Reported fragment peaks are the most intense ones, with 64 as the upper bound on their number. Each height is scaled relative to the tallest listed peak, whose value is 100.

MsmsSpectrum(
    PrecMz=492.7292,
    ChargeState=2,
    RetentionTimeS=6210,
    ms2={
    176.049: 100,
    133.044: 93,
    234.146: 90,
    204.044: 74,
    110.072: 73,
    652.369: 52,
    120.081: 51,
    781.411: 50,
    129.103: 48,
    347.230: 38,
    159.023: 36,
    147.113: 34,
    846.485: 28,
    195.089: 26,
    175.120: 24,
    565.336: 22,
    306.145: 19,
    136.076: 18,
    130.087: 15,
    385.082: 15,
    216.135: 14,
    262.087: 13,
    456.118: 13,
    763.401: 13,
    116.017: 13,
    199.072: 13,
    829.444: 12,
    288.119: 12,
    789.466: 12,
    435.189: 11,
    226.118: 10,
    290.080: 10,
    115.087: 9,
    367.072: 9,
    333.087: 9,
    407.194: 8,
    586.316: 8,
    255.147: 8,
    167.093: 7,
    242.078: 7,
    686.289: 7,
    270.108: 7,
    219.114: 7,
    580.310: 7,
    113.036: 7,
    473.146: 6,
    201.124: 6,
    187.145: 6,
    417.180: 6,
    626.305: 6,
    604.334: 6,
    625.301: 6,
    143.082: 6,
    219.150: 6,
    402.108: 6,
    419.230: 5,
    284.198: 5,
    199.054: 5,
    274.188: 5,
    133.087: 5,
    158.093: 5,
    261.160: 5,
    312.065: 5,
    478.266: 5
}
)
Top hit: [Carbamyl]-C[Carbamidomethyl]ESAFLSK, very high, 99%
PTMs: carbamylation on the N-terminus and carbamidomethylation on C1
Chemical formula: C41H65N11O15S
Calculated mass: 983.4382 Da
Matched intensity: 63%
Measured neutral mass: 983.444 Da
Stretches of unproven order: A4-F5
Assigned peaks: a1 = 176.049, Imm-C(cam) = 133.044, y2 = 234.146, b1 = 204.044, y6 = 652.369, Imm-F = 120.081, y7 = 781.411, y1-H2O = 129.103, y3 = 347.230, y1 = 147.113, y5 = 565.336, int SAF = 306.145, y1-NH3 = 130.087, y2-H2O = 216.135, y7-H2O = 763.401, int ESA = 288.119, int ESAF = 435.189, b2 = 333.087, int ESA-H2O = 270.108, int AF = 219.114, b4-H2O = 473.146, int LS = 201.124, b3-H2O = 402.108, int SAFL = 419.230, int FL = 261.160

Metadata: Sample origin: Homo sapiens. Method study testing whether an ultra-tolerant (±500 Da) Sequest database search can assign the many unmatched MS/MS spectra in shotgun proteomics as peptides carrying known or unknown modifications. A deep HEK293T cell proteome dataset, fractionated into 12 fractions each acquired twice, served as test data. Sample conditions: strain: HEK293T; material: cells; method: Q Exactive, data-dependent MS/MS. Digestion protease: trypsin. The experiment used HCD for fragmentation.